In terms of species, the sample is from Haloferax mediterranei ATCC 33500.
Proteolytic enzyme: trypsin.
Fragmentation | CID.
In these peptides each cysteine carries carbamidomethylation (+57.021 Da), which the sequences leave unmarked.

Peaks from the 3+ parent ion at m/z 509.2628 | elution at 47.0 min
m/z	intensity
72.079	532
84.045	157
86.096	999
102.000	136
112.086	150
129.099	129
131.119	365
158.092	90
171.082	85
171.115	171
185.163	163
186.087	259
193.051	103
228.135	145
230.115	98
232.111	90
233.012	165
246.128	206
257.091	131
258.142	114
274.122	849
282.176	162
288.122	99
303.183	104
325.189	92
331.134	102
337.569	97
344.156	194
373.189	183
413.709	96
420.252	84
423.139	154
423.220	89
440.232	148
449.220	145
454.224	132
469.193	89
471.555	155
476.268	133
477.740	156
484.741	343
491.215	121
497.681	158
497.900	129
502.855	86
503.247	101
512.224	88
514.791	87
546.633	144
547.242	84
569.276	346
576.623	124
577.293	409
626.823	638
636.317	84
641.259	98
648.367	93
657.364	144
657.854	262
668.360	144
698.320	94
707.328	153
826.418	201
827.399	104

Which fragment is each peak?
Imm-V 72.08, Imm-E-H2O 84.05, Imm-L/I 86.10, Imm-R-NH3 112.09, y1-NH3 158.09, VA internal 171.12, AN internal 186.09, AAS internal 230.12, a2 246.13, b2 274.12, y3 303.18, NAAS internal 344.16, b3 373.19, y8^2+ 413.71, y4 440.23, y10^2+ 484.74, precursor-H2O^3+ 503.25, y5 569.28, y12^2+ 577.29, y13^2+ 626.82, y6 668.36, y14-NH3^2+ 698.32, y8 826.42

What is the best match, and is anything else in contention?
{"LCVANAASAVEHGAR": "very likely, 90%"}

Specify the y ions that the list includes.
y3, y4, y5, y6, y8, y10, y12 and y13.

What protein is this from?
Glycerol-3-phosphate dehydrogenase (glpA, I3R4Z5), residues 149 to 163.